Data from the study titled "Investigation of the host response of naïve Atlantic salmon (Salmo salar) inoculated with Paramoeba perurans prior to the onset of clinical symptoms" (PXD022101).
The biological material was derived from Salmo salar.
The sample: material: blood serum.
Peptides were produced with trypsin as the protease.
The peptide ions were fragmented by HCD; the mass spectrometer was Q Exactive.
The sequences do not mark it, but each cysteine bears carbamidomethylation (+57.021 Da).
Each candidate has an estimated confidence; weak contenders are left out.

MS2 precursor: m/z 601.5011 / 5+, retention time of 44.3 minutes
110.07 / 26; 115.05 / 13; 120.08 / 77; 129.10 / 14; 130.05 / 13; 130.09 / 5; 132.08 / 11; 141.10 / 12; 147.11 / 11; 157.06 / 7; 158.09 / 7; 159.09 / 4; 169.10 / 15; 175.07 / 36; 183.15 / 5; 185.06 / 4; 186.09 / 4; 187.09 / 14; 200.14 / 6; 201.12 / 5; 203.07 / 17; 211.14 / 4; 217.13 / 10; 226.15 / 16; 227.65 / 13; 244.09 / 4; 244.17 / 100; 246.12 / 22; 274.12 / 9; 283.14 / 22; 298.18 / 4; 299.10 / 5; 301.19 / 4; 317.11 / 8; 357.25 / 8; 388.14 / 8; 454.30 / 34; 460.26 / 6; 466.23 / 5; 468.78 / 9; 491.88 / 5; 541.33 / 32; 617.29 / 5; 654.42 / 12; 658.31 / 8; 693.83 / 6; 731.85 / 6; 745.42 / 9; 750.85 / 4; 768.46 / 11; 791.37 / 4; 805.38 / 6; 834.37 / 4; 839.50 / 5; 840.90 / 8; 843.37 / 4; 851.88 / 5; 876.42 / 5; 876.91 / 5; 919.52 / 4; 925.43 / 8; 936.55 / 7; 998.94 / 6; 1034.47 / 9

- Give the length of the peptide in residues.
  The peptide is 28 residues long.

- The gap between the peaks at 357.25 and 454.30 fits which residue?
  The difference is 97.05, which corresponds to proline (P), residue mass 97.05.

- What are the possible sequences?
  {"DSNAGELHVSDGHFVHFFAPANLSPLPK": 0.99}

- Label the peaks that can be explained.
  110.07 -> immonium H; 120.08 -> immonium F; 129.10 -> y1-H2O; 130.09 -> y1-NH3; 141.10 -> int AP-CO; 147.11 -> y1; 158.09 -> int NA-CO; 169.10 -> int AP; 175.07 -> a2; 183.15 -> int PL-CO; 185.06 -> b2-H2O; 186.09 -> int NA; 201.12 -> int LS; 203.07 -> b2; 211.14 -> int PL; 226.15 -> y2-H2O; 227.65 -> y4²⁺; 244.17 -> y2; 283.14 -> int PAN; 298.18 -> int LSP; 299.10 -> b3-H2O; 317.11 -> b3; 357.25 -> y3; 388.14 -> b4; 454.30 -> y4; 460.26 -> y9-NH3²⁺; 468.78 -> y9²⁺; 541.33 -> y5; 617.29 -> b17³⁺; 654.42 -> y6; 768.46 -> y7; 839.50 -> y8; 843.37 -> b16-NH3²⁺; 851.88 -> b16²⁺; 919.52 -> y9-NH3; 925.43 -> b17²⁺; 936.55 -> y9; 998.94 -> b18²⁺; 1034.47 -> b19²⁺

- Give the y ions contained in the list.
  y1, y2, y3, y4, y5, y6, y7, y8 and y9.